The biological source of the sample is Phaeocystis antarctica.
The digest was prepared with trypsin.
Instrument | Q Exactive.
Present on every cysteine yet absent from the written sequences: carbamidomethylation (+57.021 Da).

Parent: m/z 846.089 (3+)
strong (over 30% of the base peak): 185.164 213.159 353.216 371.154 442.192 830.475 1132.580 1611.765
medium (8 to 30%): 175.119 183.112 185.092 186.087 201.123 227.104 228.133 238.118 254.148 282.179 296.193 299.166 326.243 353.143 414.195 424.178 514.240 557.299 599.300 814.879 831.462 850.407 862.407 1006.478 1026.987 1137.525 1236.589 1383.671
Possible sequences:
#1 VIISAPSADAPMFVMGVNHTSYTK | good
Modifications: none; Calculated monoisotopic mass: 2535.2502 Da; Share of listed intensity explained: 49%; Backbone bonds with an ion: 10 of 23; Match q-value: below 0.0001; From protein: Glyceraldehyde-3-phosphate dehydrogenase (PANT1444_LOCUS10261, A0A7S0ELY2); Position in protein: 121-144
Peak annotations: a2 at 185.164, b2 at 213.159, b3 at 326.243, int(PSAD) at 371.154, int(PSADA) at 442.192, y5 at 599.300, y7 at 850.407, y9 at 1006.478, y19^2+ at 1026.987, y10 at 1137.525, y11 at 1236.589, y12 at 1383.671, y14 at 1611.765